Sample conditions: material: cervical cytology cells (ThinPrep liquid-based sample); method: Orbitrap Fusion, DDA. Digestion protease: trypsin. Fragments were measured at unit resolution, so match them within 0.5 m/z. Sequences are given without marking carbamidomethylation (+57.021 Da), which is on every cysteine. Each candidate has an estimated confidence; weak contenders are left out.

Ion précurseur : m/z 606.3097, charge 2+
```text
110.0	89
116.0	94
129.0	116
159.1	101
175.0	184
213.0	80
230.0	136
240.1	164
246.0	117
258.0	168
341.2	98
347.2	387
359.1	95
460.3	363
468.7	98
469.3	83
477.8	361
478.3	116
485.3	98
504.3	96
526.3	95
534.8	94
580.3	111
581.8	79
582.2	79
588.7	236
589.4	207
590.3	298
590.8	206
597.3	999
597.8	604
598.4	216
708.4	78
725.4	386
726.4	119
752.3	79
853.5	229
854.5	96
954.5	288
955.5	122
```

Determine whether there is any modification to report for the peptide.
Yes, modified as follows: methylation on E1.

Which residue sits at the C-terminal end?
Residue: arginine (R).

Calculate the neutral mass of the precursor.
A neutral mass of 1210.605 Da follows from (m/z − 1.00728) × 2.

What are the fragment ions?
y1 = 175.0, y2 = 246.0, y3 = 347.2, y4 = 460.3, y6 = 725.4, y7 = 853.5, y8 = 954.5, y8++ = 477.8, y9++ = 534.8, b2 = 258.0, b3 = 359.1, b6 = 752.3, y5-NH3 = 580.3, y6-NH3 = 708.4, y8-H2O++ = 468.7, b2-H2O = 240.1, b3-H2O = 341.2, a1 = 116.0, a2 = 230.0, imm(H) = 110.0, y6 13C = 726.4, y7 13C = 854.5, y8 13C = 955.5

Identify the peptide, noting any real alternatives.
E[+14.0157]NTQQHITAR, probability 90%